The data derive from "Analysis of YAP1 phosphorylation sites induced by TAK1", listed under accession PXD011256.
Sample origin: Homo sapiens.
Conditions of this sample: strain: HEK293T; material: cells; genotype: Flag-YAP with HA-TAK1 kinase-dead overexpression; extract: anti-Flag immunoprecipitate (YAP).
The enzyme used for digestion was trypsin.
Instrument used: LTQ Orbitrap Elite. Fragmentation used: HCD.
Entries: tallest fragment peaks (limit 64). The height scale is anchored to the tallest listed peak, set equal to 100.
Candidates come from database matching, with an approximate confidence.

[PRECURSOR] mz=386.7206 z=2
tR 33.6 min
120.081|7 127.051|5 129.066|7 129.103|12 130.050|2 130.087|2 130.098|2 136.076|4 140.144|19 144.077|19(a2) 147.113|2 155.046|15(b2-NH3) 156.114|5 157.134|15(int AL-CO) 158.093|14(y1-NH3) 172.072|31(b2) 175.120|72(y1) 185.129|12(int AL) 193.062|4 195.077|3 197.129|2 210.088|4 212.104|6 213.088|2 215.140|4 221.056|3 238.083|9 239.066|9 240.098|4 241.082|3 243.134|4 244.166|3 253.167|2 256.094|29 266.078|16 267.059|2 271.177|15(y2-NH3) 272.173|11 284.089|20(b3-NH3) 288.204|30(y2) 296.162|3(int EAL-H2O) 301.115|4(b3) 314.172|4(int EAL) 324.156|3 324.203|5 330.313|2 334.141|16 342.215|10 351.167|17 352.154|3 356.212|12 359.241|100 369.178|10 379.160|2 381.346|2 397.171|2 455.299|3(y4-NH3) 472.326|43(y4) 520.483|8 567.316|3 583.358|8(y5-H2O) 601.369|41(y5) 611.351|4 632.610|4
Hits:
- NGEALIR, probability 55%
- NGELAIR, probability 15%
- none of these, probability 30%
These differ by one swap of neighbours.
Precursor neutral mass: 771.427 Da